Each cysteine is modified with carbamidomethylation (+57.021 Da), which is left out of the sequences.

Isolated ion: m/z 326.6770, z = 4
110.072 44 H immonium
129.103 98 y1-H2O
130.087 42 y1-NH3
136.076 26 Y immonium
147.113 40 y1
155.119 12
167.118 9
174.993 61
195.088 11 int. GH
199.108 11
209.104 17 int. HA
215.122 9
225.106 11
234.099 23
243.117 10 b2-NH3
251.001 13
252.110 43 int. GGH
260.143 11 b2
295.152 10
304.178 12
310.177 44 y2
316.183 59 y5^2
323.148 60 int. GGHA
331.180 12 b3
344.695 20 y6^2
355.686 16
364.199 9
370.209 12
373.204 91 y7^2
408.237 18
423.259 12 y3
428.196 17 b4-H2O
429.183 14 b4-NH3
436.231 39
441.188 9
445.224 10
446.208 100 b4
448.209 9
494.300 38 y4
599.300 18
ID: KMADIGGHAIYK (very high)
Theoretical neutral mass: 1302.6754 Da
Precursor mass error: +2.6 ppm
Bonds covered: 10 of 11
Organism: Homo sapiens
Residues whose order the peaks leave open: K1-M2

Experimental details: The sample analysed here came from Homo sapiens. Proteins were proteolysed with trypsin. These are HCD spectra.